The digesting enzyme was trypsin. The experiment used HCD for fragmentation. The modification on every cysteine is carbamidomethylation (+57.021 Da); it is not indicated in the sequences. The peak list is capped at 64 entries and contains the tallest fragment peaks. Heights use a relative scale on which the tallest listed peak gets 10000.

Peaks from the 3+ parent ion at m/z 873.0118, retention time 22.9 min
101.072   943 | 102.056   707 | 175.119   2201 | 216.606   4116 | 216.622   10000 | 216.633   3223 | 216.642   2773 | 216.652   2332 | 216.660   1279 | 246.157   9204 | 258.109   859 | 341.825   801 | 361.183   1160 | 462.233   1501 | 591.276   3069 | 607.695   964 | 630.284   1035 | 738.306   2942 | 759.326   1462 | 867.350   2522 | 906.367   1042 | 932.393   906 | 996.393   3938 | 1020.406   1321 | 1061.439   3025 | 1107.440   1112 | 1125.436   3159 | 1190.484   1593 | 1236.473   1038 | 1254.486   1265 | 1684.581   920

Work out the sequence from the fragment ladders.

Neutral mass 2616.014 Da (precursor m/z 873.0118, 3+).

In the y series, reading runs from the C-terminus and begins at water plus a proton (19.018):
y1 175.119: +156.101 = R
y2 246.157: +71.038 = A
y3 361.183: +115.026 = D
y4 462.233: +101.050 = T
y5 591.276: +129.043 = E
y6 738.306: +147.030 = M(+15.99)
y7 867.350: +129.044 = E
y8 996.393: +129.043 = E
y9 1125.436: +129.043 = E
y10 1254.486: +129.050 = E
Subtract the last y ion from the whole peptide (MH+): 1362.53 = a stretch that the mass alone does not identify

b series, reading in from the N-terminus, initial value a proton (1.007):
b? 630.284: +629.277 = a stretch that the mass alone does not identify
b? 759.326: +129.042 = E
b? 906.367: +147.041 = M(+15.99)
b? 1020.406: +114.039 = N
b? 1107.440: +87.034 = S

Between the cleavages of b 1107.440 and y 1254.486, by the precursor mass: 256.10 = tentatively Q + Q

Reading, N- to C-terminus: [gap 629.277]EM[+15.9949]NS[gap 256.10]EEEEM[+15.9949]ETDAR (unresolved stretches are given as masses).

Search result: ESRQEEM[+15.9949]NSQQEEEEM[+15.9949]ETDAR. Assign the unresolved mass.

629.277 Da is ESRQE, whose residues add up to 629.277.
256.10 Da is QQ, whose residues add up to 256.117.
Peptide mass: 2616.019 Da (calculated).

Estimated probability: 99%
Matched peaks: 101.072 Q immonium | 102.056 a1+ | 175.119 y1+ | 246.157 y2+ | 258.109 internal QE | 361.183 y3+ | 462.233 y4+ | 591.276 y5+ | 630.284 b5+ | 738.306 y6+ | 759.326 b6+ | 867.350 y7+ | 906.367 b7+ | 932.393 y8-CH4SO+ | 996.393 y8+ | 1020.406 b8+ | 1061.439 y9-CH4SO+ | 1107.440 b9+ | 1125.436 y9+ | 1190.484 y10-CH4SO+ | 1236.473 y10-H2O+ | 1254.486 y10+